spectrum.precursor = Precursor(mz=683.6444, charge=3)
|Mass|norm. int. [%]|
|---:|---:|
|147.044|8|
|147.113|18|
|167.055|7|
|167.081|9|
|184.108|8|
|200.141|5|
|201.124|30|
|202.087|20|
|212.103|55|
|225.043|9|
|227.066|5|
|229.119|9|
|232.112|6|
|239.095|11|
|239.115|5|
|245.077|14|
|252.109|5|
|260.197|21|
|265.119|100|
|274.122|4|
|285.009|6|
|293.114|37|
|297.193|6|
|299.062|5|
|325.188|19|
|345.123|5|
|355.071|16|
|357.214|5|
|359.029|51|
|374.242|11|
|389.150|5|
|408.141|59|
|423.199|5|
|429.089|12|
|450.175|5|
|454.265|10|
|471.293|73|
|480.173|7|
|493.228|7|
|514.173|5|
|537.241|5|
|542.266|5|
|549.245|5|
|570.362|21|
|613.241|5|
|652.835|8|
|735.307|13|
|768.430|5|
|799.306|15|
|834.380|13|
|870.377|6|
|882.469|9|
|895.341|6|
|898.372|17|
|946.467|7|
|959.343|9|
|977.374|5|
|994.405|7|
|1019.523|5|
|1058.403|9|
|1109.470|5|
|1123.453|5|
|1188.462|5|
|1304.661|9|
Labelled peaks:
147.11	y1 +K
260.20	y2 +I
374.24	y3 +N
471.29	y4 +P
570.36	y5 +V
946.47	y8 +NM[+15.9949]D
542.27	y9++ +H
293.11	b2 +YE
408.14	b3 +D
357.21	y3-NH3
454.27	y4-NH3
768.43	y7-CH4SO
882.47	y8-CH4SO
1019.52	y9-CH4SO
1304.66	y12-CH4SO
265.12	a2
184.11	int(PN-CO)
201.12	int(DI-CO)
212.10	int(PN)
227.07	int(ED-H2O)
229.12	int(DI)
239.12	int(TH)
245.08	int(ED)
252.11	int(HN)
274.12	int(IC[+57.0215])
325.19	int(PNI)
345.12	int(C[+57.0215]PS)
389.15	int(DIC[+57.0215])
423.20	int(PSTH)
514.17	int(HNM[+15.9949]D)
537.24	int(PSTHN)
Assignment: YEDIC[+57.0215]PSTHNM[+15.9949]DVPNIK
Confidence in the match: high
Mods: carbamidomethylation on C5 and oxidation on M11 | Formula: C86H133N23O31S2 | Precursor error: +6.6 ppm | Cleavages seen: 9 of 16 | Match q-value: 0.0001 | Measured neutral mass: 2047.911 Da | Residues the ladder does not order: Y1-E2, I4-T8, N10-D12

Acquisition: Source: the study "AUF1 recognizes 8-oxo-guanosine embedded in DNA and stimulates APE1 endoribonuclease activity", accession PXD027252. In terms of species, the sample is from Homo sapiens. Protease: trypsin. Acquisition: HCD on Q Exactive.